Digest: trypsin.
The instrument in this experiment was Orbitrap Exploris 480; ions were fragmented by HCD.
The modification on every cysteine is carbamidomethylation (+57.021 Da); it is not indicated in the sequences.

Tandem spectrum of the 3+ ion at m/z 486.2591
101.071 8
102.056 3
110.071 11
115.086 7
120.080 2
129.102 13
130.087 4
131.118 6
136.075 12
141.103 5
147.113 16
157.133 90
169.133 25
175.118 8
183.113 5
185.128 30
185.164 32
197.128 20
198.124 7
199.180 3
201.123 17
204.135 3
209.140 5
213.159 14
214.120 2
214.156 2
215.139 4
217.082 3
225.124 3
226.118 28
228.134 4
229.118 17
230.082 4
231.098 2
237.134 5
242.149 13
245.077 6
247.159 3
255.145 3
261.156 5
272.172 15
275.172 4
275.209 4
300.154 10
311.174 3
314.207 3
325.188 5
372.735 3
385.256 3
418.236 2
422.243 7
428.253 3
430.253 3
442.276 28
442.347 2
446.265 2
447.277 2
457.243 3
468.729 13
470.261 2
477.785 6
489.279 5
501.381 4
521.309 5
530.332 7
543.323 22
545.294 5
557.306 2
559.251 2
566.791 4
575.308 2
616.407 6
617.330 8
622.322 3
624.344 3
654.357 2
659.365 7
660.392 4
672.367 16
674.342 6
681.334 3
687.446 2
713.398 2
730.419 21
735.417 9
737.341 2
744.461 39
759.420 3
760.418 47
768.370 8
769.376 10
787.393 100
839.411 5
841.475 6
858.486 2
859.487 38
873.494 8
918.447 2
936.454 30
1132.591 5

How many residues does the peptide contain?
Its length is 13 residues.

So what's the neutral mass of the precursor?
Multiplying (m/z − 1.00728) by 3 gives a neutral mass of 1455.755 Da.

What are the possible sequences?
* VPQPVPASSHFYK: very strong

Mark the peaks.
101.071 [immonium Q]; 110.071 [immonium H]; 120.080 [immonium F]; 129.102 [y1-H2O]; 130.087 [y1-NH3]; 136.075 [immonium Y]; 147.113 [y1]; 169.133 [a2]; 197.128 [b2]; 325.188 [b3]; 422.243 [b4]; 457.243 [y3]; 468.729 [y8 2+]; 521.309 [b5]; 566.791 [y10 2+]; 672.367 [b7-NH3]; 681.334 [y5]; 768.370 [y6]; 839.411 [y7]; 918.447 [y8-H2O]; 936.454 [y8]; 1132.591 [y10]
Likely interfering peptide: VLTEAAIAGK, 2+, precursor 486.79. Ions: 204.135 [y2]; 213.159 [b2]; 275.172 [y3]; 314.207 [b3]; 530.332 [y6]; 760.418 [y8]